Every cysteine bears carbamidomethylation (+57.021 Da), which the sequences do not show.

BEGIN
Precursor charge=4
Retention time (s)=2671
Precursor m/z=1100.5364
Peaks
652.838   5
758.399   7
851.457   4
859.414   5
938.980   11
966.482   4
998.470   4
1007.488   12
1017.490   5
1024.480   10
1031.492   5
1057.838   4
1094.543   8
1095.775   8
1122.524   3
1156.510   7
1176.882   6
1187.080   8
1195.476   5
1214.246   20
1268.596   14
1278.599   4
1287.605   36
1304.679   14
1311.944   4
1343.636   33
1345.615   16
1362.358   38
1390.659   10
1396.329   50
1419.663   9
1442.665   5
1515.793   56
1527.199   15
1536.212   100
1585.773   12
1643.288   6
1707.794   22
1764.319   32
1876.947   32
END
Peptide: IVTGPAGYILEDVPHFSDDFPDHPTYPNPLQDNAAYSVVK
Certainty: fairly high, 90%
PTMs: none | Chemical formula: C202H292N48O63 | Mass error: +1.0 ppm | Backbone bonds with an ion: 19 of 39 | Observed mass: 4398.116 Da | Order taken from the database: I1-V2, T3-G4, P5-A6, P14-F16, S17-D19, F20-D22, P24-Y26, P27-N28, P29-L30, N33-K40
Fragment matches: y12(2+) 652.84; y14(2+) 758.40; y8 851.46; y17(2+) 938.98; y9 966.48; y18(2+) 1007.49; y27(3+) 1024.48; y10 1094.54; y21(2+) 1187.08; y32(3+) 1214.25; y33(3+) 1268.60; y34(3+) 1287.61; y12 1304.68; y36(3+) 1343.64; y24(2+) 1345.62; y38(3+) 1396.33; b26(2+) 1442.67; y14 1515.79; y27-H2O(2+) 1527.20; y27(2+) 1536.21; y28(2+) 1585.77; y29(2+) 1643.29; y30(2+) 1707.79; y31(2+) 1764.32; y17 1876.95

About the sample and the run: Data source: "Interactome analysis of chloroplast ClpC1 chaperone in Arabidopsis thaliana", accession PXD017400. Organism(s): Arabidopsis thaliana. In vivo substrate trapping of the chloroplast chaperone CLPC1 in Arabidopsis thaliana. Rosette leaf extracts from plants expressing STREPII-tagged CLPC1 wild type or a Walker B trap mutant were affinity purified and analysed by gel-slice LC-MS/MS to find enriched interactors. Conditions of this sample: material: rosette leaf, StrepTactin affinity eluate. Protease for the digest: trypsin. Recorded on Q Exactive.